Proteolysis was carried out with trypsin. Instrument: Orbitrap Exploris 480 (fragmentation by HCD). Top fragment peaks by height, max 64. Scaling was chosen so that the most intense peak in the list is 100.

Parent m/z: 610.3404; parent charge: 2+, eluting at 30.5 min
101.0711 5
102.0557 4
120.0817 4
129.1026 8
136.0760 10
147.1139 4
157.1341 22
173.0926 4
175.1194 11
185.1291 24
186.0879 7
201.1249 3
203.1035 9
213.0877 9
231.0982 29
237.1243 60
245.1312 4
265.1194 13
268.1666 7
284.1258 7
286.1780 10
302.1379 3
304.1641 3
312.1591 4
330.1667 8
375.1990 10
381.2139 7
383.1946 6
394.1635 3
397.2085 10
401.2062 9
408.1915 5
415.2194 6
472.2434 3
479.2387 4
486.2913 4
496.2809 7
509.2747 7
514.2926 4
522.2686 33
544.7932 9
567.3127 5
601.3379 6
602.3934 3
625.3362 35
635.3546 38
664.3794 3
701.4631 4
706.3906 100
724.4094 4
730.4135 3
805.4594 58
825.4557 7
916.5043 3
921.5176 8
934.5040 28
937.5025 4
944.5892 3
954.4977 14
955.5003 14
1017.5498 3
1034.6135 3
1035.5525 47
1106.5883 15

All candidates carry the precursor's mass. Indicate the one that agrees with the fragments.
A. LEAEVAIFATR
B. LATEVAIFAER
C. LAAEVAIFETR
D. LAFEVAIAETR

B fits best. Compare the matched b and y ions: 2 for A, 14 for B, 4 for C and 4 for D.

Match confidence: 99%
Interpreted peaks: E immonium = 102.0557; F immonium = 120.0817; a(2) = 157.1341; int AT = 173.0926; y(1) = 175.1194; b(2) = 185.1291; int TE-CO = 203.1035; int TE-H2O = 213.0877; int TE = 231.0982; b(3)-H2O = 268.1666; int ATE-H2O = 284.1258; b(3) = 286.1780; int ATE = 302.1379; y(2) = 304.1641; int TEV-H2O = 312.1591; int TEV = 330.1667; y(3) = 375.1990; b(4)-H2O = 397.2085; int ATEV = 401.2062; b(4) = 415.2194; a(5) = 486.2913; b(5)-H2O = 496.2809; y(9)-H2O++ = 509.2747; b(5) = 514.2926; y(4) = 522.2686; y(10)-H2O++ = 544.7932; b(6)-H2O = 567.3127; prec-H2O++ = 601.3379; y(5) = 635.3546; y(6) = 706.3906; y(7) = 805.4594; y(8) = 934.5040; y(9)-H2O = 1017.5498; y(9) = 1035.5525; y(10) = 1106.5883